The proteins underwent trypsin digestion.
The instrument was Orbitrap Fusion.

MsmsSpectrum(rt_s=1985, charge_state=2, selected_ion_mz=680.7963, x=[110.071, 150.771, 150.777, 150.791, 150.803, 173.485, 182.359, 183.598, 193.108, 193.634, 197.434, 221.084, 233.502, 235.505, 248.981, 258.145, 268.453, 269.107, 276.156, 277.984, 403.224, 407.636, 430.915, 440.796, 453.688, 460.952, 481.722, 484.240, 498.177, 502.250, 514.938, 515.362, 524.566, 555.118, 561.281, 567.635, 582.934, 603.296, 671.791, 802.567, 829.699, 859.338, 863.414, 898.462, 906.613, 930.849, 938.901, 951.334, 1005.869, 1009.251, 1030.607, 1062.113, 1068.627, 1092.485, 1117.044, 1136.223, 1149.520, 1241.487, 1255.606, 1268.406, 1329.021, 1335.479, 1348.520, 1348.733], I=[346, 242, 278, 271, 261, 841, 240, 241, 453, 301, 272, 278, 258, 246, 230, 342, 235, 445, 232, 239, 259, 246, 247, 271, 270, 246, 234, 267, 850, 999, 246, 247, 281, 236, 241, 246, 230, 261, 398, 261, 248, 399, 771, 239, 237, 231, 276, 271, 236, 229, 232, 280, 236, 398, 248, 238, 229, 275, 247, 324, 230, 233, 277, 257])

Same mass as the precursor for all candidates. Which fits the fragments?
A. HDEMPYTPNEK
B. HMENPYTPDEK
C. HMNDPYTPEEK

Which one? C, HMNDPYTPEEK. The number of matched b and y ions is 1 for A, 3 for B and 8 for C.

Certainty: 99%
Ions assigned:
502.250	y4
498.177	b4
863.414	y7
269.107	b2
859.338	b7
671.791	parent-18^2+
1092.485	y9
110.071	imm(H)
258.145	y2-18
484.240	y4-18
603.296	y5
276.156	y2